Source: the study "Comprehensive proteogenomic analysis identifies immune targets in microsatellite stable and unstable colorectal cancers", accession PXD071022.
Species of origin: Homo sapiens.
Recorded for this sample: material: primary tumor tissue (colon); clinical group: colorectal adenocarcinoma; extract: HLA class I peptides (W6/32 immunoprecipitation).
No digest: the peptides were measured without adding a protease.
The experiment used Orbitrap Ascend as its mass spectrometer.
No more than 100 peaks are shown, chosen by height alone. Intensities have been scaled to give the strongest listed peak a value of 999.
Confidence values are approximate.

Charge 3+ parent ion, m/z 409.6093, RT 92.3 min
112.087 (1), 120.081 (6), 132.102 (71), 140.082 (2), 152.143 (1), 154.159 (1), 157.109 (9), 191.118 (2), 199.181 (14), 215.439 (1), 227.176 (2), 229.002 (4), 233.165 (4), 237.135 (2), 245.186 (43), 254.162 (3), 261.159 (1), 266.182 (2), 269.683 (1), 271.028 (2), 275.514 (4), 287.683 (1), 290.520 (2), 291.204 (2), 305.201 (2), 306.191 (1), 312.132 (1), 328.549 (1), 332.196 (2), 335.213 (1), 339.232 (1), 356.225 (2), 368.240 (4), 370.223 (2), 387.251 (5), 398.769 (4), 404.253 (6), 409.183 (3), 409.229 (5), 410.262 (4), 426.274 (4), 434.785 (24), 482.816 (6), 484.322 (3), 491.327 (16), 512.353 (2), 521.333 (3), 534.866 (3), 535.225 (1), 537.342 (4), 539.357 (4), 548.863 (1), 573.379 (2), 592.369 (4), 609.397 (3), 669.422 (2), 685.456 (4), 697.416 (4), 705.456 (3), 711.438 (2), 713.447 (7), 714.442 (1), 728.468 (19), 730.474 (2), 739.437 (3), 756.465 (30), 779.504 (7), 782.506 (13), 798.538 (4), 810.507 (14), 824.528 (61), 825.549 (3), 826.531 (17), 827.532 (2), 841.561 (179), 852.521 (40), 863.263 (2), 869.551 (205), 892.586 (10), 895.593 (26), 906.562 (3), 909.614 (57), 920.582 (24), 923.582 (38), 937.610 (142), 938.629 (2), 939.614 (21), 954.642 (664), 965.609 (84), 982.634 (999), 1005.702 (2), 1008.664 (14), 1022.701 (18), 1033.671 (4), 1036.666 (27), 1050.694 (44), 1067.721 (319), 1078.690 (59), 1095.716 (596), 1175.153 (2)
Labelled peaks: 132.10 is y1, 245.19 is y2, 254.16 is b2, 269.68 is b4++, 609.40 is b5, 305.20 is b5++, 756.47 is b6, 869.55 is b7, 982.63 is b8, 1095.72 is b9, 227.18 is y2-H2O, 237.14 is b2-NH3, 521.33 is b4-NH3, 592.37 is b5-NH3, 739.44 is b6-NH3, 370.22 is b6-NH3++, 852.52 is b7-NH3, 426.27 is b7-H2O++, 965.61 is b8-NH3, 482.82 is b8-H2O++, 1078.69 is b9-NH3, 539.36 is b9-H2O++, 728.47 is a6, 954.64 is a8, 1067.72 is a9, 233.17 is internal-FL-CO, 261.16 is internal-FL, 332.20 is internal-AFL, 713.45 is internal-PRKAFL, 112.09 is immonium R-NH3, 120.08 is immonium F
Top hit: RPRKAFLLLL (high)
Modified residues: none; Theoretical neutral mass: 1225.8023 Da; Matched intensity: 78%; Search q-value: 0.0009; Protein match: Protein disulfide-isomerase A4 (PDIA4, P13667); Species: Homo sapiens; Precursor neutral mass: 1225.806 Da